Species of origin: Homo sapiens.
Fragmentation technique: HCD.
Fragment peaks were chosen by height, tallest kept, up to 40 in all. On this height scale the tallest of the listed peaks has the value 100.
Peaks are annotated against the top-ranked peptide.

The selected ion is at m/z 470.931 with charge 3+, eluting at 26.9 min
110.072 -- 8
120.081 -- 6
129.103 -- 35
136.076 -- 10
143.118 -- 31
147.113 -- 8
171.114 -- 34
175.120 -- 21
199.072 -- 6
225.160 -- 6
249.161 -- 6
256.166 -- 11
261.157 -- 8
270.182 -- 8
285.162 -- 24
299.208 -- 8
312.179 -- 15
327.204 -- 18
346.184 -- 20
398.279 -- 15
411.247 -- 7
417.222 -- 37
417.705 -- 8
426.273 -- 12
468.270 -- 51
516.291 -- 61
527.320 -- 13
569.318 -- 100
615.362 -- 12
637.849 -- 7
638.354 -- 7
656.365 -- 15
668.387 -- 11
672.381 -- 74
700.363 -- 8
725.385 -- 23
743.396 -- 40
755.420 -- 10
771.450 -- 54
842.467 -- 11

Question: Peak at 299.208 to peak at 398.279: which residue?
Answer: Difference 99.071, in line with valine (V) (residue mass 99.068).

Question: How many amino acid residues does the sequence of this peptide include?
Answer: Peptide length = 13 residues.

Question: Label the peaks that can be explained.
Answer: H immonium at 110.072, internal-GI-CO at 143.118, internal-GI at 171.114, y1 at 175.120, internal-GIV at 270.182, y5(2+) at 285.162, b3 at 299.208, y2 at 312.179, b4 at 398.279, y3 at 411.247, y4 at 468.270, b5 at 527.320, y5 at 569.318, b6-H2O at 638.354, b6 at 656.365, y6 at 668.387, b7-H2O at 725.385, b7 at 743.396, y7 at 755.420, b8 at 842.467

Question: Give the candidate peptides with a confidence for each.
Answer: KGIVEESVTGVHR
P(correct): 99%
Competing matches: nothing close

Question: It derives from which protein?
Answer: Adenosylhomocysteinase 3 (AHCYL2, Q96HN2), residues 330 to 342.

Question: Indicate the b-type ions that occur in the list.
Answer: b3, b4, b5, b6, b7 and b8.